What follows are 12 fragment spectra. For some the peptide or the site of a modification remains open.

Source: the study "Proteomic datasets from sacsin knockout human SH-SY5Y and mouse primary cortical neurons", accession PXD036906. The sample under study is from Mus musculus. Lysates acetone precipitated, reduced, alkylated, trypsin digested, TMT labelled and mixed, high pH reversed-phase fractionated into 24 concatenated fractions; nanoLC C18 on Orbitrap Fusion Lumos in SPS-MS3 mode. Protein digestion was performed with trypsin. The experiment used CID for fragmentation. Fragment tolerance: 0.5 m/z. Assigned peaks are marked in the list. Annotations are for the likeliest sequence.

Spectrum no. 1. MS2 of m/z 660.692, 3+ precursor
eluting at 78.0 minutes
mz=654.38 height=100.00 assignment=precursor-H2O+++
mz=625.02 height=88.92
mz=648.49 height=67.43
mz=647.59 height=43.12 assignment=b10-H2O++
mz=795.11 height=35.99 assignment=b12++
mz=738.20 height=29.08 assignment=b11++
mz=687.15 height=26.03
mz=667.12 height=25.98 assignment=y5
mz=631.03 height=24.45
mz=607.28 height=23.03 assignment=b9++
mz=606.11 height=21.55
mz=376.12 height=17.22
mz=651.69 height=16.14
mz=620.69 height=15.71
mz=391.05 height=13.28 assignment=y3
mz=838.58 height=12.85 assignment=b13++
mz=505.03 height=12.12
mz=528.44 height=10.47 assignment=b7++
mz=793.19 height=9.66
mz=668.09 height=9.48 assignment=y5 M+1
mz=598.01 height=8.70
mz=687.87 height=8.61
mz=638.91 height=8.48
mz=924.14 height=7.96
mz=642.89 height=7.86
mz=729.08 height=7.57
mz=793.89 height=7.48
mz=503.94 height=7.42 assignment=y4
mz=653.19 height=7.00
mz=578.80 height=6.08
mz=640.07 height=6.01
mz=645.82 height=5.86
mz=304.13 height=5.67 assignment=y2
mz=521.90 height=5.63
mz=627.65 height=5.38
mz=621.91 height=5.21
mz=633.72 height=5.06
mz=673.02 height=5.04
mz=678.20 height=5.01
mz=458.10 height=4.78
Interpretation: [TMT6plex]-LLQNEDLGTVYLSER as its M+1 isotope [likely, 65%]
Neutral mass: 1979.054 Da (M+1 peak)

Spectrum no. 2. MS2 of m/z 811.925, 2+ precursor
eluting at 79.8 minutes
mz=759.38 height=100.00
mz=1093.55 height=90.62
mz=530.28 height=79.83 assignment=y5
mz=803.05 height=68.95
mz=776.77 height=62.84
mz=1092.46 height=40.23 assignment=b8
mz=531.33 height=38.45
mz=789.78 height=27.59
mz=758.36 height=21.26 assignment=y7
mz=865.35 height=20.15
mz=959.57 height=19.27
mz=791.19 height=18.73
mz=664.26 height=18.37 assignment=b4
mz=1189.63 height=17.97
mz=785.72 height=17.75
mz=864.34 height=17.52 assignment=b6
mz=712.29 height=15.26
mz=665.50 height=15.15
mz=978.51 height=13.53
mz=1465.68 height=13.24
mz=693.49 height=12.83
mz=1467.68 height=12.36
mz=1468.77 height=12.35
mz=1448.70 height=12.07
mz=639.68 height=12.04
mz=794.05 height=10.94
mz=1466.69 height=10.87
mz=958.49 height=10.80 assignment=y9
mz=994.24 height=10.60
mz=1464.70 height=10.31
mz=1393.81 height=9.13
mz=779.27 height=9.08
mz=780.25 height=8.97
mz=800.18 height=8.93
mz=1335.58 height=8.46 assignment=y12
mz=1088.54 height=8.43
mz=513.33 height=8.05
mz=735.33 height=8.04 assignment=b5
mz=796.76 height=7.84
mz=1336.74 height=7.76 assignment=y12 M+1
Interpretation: [TMT6plex]-GFTEAEIDNAGIR as its M+1 isotope [likely, 65%]; alternatively [TMT6plex]-GFTEAEIDN[Deamidated]AGIR [long shot, 10%]
Deamidation and a 13C precursor both add about 1 Da.
Neutral mass: 1621.835 Da (M+1 peak)

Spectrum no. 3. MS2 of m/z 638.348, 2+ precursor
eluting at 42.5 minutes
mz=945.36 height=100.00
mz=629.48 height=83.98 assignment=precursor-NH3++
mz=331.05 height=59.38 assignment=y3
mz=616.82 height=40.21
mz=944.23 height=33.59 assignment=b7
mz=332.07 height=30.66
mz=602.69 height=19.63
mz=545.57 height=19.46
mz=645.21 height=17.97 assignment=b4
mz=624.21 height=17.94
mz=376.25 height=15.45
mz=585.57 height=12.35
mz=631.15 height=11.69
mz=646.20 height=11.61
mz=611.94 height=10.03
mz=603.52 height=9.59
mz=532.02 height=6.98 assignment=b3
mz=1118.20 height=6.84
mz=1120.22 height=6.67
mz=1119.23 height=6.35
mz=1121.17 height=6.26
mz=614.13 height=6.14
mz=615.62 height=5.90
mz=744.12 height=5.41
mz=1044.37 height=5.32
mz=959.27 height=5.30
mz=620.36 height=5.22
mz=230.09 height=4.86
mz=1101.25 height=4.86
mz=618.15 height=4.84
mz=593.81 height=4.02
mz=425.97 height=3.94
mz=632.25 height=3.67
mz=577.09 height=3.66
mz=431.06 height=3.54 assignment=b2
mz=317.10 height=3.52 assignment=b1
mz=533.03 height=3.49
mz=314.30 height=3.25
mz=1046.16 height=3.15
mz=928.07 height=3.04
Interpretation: [TMT6plex]-SNTLPSDVGR as its M+1 isotope [very likely, 90%]
Elemental formula: C50[13C]4H92N15[15N]O19
Calculated monoisotopic mass: 1273.6829 Da
Cleavages seen: 5 of 9
Neutral mass: 1274.681 Da (M+1 peak)

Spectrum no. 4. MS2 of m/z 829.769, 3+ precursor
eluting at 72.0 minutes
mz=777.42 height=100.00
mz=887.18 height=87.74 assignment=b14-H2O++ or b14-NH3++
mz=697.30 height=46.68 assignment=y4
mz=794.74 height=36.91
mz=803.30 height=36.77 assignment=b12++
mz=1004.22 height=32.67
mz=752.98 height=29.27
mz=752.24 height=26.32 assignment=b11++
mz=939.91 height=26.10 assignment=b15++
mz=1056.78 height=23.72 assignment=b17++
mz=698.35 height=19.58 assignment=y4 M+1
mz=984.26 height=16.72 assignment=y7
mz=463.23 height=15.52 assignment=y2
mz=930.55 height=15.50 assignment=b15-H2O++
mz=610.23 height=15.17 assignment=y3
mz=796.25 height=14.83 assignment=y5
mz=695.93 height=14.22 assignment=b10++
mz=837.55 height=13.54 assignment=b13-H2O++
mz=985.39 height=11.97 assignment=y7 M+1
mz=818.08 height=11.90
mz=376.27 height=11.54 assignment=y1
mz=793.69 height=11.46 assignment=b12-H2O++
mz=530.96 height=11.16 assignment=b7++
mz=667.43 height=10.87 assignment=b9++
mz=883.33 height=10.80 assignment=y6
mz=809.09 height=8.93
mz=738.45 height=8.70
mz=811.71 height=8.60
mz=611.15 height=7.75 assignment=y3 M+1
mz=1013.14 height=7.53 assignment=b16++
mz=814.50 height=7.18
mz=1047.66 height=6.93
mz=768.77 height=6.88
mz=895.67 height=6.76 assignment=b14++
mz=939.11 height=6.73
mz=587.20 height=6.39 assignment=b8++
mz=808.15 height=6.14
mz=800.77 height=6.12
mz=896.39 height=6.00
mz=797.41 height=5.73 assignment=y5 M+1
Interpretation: [TMT6plex]-TYSHDNIIC[Carbamidomethyl]GITSVSFSK[TMT6plex] [near certain, 99%]
Elemental formula: C104[13C]8H177N25[15N]2O34S
Calculated monoisotopic mass: 2486.2881 Da
Cleavages seen: 11 of 17
Neutral mass: 2486.285 Da
Cleavage: one end was not made by the enzyme

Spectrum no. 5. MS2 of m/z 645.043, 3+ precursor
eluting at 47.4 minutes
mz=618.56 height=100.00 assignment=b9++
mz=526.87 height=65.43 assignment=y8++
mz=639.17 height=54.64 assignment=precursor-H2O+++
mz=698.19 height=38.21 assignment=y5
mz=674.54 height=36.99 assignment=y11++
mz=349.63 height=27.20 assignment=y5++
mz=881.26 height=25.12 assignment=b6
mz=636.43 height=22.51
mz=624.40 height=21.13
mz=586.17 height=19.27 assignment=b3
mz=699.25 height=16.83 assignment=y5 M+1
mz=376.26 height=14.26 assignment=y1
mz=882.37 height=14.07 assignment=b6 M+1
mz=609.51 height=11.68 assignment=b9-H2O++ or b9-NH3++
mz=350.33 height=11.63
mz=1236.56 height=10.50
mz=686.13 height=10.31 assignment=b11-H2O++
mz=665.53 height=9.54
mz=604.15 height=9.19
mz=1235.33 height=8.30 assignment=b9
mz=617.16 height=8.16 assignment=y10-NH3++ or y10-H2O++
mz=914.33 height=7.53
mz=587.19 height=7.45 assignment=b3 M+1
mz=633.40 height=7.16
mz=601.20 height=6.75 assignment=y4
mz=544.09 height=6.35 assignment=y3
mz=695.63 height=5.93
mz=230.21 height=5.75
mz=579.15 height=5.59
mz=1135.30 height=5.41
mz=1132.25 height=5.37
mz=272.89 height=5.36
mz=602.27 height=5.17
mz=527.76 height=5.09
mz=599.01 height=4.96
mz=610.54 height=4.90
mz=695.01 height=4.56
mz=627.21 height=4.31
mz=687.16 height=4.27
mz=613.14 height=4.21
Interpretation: K[TMT6plex]VEPPTPQEPGPAK[TMT6plex] [very likely, 85%]
Elemental formula: C82[13C]8H147N19[15N]2O25
Calculated monoisotopic mass: 1932.1086 Da
Cleavages seen: 6 of 13
Neutral mass: 1932.107 Da

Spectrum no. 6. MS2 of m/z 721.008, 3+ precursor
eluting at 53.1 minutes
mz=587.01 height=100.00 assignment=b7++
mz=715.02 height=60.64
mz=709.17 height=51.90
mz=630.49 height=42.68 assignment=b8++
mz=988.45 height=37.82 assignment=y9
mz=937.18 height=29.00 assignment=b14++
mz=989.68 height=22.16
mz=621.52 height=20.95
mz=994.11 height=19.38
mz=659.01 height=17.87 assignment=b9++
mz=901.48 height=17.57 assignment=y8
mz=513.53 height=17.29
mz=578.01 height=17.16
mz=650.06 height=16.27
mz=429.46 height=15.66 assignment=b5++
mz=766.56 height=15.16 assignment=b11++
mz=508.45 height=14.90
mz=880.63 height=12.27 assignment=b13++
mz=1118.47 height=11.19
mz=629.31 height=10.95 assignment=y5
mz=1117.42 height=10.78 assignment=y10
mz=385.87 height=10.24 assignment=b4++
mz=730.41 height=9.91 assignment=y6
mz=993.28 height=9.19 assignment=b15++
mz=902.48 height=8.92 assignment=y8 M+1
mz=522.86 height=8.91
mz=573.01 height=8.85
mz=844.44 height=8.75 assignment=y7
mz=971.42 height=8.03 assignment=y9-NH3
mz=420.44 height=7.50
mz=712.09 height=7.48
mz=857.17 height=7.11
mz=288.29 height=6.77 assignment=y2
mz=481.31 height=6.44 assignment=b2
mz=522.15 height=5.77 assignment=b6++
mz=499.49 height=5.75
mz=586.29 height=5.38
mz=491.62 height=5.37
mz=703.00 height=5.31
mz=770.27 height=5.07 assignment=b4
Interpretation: [TMT6plex]-NHC[Carbamidomethyl]ESWESGNTNNILR as its M+1 isotope [near certain, 99%]
Elemental formula: C86[13C]4H139N28[15N]O31S
Calculated monoisotopic mass: 2159.0017 Da
Cleavages seen: 12 of 15
Neutral mass: 2160.002 Da (M+1 peak)

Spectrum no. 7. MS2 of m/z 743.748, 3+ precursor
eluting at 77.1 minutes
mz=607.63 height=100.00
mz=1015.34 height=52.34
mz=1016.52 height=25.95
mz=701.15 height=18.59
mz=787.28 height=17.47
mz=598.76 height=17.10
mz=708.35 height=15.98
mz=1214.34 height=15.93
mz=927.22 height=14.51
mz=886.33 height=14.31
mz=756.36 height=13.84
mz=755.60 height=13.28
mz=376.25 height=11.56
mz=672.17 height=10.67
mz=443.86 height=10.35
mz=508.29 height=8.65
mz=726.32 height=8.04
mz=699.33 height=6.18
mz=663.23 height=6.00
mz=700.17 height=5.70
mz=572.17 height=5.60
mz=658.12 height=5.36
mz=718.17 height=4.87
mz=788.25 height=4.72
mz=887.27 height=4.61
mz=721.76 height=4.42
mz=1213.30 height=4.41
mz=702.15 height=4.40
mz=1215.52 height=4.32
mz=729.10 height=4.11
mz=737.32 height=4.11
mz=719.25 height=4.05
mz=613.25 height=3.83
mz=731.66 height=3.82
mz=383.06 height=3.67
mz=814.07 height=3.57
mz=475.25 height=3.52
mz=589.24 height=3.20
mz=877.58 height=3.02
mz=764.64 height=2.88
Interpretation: unknown
Neutral mass: 2228.222 Da

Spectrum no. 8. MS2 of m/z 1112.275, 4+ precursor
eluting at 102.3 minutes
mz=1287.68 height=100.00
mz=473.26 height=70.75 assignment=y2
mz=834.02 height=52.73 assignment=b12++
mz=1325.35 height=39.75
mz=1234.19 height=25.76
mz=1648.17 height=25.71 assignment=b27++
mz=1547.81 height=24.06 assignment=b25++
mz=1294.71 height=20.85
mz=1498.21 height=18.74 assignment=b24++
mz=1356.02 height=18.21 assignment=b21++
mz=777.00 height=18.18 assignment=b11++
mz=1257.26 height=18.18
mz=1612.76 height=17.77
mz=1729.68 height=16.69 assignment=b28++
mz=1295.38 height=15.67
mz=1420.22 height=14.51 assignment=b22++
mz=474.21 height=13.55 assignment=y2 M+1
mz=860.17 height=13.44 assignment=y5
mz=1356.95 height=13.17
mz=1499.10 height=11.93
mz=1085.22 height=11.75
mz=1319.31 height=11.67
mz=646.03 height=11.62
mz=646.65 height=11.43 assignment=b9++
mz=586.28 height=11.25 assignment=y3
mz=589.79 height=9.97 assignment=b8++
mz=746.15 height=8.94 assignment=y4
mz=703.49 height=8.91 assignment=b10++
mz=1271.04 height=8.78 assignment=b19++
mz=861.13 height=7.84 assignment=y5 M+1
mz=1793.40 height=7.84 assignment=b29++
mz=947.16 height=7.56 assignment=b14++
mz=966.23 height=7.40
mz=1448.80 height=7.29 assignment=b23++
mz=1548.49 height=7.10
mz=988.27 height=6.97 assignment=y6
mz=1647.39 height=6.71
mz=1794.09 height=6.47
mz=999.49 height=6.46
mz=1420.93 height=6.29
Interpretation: [TMT6plex]-YEVSHDFAINFNPEDDEC[Carbamidomethyl]EGIQGVVEAYQNC[Carbamidomethyl]LPK[TMT6plex] as its M+1 isotope [near certain, 98%]
Elemental formula: C189[13C]8H292N46[15N]2O65S2
Calculated monoisotopic mass: 4444.0670 Da
Cleavages seen: 18 of 33
Neutral mass: 4445.071 Da (M+1 peak)

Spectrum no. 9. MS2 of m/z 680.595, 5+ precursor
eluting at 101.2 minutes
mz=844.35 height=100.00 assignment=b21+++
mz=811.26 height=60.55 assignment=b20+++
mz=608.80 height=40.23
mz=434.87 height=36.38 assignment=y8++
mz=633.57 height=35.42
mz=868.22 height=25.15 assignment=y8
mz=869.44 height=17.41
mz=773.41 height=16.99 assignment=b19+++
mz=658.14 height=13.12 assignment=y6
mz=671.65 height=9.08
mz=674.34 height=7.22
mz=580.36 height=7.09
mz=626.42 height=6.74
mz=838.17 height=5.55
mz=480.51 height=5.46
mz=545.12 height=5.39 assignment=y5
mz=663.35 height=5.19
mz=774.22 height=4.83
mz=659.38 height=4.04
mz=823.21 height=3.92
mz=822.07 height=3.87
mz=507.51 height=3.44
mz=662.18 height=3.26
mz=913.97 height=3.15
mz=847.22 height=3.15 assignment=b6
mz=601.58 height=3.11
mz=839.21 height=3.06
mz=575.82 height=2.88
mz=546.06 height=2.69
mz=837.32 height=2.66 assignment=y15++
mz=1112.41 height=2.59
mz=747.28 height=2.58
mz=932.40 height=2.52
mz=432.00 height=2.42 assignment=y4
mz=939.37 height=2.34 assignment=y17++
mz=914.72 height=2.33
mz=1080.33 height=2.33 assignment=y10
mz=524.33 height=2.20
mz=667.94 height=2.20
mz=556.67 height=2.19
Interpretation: [TMT6plex]-NFLTAAIRPHGIFGPRDPQLVPILIDAAR as its M+1 isotope [very likely, 85%]
Elemental formula: C154[13C]4H254N43[15N]O39
Calculated monoisotopic mass: 3396.9349 Da
Cleavages seen: 9 of 28
Neutral mass: 3397.939 Da (M+1 peak)

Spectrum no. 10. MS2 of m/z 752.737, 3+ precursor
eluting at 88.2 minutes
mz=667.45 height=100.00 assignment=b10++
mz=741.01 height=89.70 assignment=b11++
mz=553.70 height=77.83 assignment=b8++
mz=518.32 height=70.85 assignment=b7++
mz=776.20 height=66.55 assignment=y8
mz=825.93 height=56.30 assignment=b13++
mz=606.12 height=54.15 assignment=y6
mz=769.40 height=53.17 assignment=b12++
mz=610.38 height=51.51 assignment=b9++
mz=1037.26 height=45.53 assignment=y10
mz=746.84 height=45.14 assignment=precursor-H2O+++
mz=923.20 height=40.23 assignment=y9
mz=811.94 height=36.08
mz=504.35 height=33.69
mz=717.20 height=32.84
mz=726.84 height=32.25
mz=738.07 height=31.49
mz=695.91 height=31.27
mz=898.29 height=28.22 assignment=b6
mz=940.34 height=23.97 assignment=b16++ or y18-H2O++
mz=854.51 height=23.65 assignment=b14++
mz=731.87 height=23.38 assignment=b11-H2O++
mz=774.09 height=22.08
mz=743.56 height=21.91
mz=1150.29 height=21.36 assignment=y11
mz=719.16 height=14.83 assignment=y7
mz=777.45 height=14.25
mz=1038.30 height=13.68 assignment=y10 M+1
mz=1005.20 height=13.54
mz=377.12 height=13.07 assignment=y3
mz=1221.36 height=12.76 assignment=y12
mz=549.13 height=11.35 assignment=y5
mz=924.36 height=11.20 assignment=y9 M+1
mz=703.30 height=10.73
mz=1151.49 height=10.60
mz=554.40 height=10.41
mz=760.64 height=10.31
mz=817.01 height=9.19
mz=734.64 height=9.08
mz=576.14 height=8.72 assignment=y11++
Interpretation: [TMT6plex]-ELFS[Dehydrated]PLHALNFGIGGDTTR [toss-up, 60%]; alternatively [TMT6plex]-E[Dehydrated]LFSPLHALNFGIGGDTTR [long shot, 25%]
The peaks do not settle the modification site.
Neutral mass: 2255.189 Da

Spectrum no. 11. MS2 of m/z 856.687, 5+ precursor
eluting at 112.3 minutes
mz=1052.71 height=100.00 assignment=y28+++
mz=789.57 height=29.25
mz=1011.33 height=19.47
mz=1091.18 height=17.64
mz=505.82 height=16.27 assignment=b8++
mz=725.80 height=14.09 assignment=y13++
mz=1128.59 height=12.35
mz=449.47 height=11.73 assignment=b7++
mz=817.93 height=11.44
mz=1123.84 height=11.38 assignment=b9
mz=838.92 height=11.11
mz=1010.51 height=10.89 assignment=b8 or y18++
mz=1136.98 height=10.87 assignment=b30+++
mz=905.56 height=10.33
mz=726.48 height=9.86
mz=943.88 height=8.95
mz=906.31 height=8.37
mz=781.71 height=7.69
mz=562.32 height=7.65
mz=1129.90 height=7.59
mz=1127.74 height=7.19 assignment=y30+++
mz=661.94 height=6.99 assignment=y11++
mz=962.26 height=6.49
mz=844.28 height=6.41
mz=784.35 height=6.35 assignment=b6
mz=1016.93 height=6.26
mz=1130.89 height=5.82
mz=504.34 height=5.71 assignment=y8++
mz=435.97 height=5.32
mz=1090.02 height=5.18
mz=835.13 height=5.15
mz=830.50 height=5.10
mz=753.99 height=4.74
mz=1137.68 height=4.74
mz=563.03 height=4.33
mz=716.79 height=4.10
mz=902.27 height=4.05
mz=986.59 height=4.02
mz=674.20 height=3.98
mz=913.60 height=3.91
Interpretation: [TMT6plex]-LGGVNNILLPQGRPPVFQQPVIFLGADVTHPPAGDGK[TMT6plex] as its M+2 isotope [very likely, 90%]
Elemental formula: C191[13C]8H316N50[15N]2O52
Calculated monoisotopic mass: 4276.3890 Da
Cleavages seen: 8 of 36
Neutral mass: 4278.399 Da (M+2 peak)

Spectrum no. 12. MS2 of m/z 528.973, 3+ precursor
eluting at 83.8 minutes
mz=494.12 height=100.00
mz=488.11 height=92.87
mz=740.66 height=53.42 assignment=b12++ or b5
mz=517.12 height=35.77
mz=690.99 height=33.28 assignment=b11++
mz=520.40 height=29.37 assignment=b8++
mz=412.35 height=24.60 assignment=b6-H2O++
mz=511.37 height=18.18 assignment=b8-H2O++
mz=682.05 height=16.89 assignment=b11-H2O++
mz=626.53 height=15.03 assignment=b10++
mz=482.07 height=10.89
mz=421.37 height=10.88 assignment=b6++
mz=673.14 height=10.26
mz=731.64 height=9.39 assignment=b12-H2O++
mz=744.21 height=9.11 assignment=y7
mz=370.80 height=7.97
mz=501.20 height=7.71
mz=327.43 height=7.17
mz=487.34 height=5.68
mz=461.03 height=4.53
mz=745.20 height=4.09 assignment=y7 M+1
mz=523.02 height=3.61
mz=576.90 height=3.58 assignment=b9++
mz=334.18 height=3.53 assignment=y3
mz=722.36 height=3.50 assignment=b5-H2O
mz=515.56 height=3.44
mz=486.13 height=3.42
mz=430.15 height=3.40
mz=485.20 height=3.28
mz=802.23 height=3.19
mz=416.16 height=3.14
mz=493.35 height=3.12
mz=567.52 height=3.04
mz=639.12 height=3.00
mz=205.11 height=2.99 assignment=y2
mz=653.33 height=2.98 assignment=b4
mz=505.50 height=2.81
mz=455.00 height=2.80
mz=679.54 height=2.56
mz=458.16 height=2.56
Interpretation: [TMT6plex]-VPQVSTPTLVEVS [very likely, 90%]
Elemental formula: C68[13C]4H122N15[15N]O23
Calculated monoisotopic mass: 1583.8973 Da
Cleavages seen: 6 of 12
Neutral mass: 1583.897 Da
Cleavage: one end was not made by the enzyme